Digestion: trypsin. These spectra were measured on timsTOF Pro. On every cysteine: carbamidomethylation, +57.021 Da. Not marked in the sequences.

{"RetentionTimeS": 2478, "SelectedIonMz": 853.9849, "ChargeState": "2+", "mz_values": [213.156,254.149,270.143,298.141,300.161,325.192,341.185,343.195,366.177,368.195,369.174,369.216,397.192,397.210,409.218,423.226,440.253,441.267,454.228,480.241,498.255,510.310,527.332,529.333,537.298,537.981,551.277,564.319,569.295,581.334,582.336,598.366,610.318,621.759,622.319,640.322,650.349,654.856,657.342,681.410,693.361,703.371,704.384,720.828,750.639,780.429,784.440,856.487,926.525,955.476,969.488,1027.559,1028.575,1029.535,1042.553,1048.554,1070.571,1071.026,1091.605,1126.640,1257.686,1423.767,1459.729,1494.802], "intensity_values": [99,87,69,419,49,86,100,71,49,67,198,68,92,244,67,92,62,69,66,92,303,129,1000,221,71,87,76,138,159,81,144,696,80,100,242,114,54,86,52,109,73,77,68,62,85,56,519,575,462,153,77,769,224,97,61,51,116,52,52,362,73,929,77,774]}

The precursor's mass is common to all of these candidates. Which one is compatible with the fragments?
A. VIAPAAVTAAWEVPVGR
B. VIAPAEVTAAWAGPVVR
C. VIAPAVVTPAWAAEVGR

B, i.e. VIAPAEVTAAWAGPVVR. The counts of b and y ions that match are 4 for A, 10 for B and 3 for C.

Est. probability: 0.99
Annotation: 527.33 -> y5+; 598.37 -> y6+; 784.44 -> y7+; 926.53 -> y9+; 1027.56 -> y10+; 1126.64 -> y11+; 1423.77 -> y14+; 1494.80 -> y15+; 213.16 -> b2+; 581.33 -> b6+; 510.31 -> y5-NH3+; 654.86 -> y13-H2O++; 703.37 -> y14-H2O++; 1091.61 -> b11-H2O+; 254.15 -> int. GPV; 298.14 -> int. PAE; 343.20 -> int. VTAA; 369.17 -> int. APAE; 397.21 -> int. PAEV; 498.26 -> int. PAEVT; 569.30 -> int. PAEVTA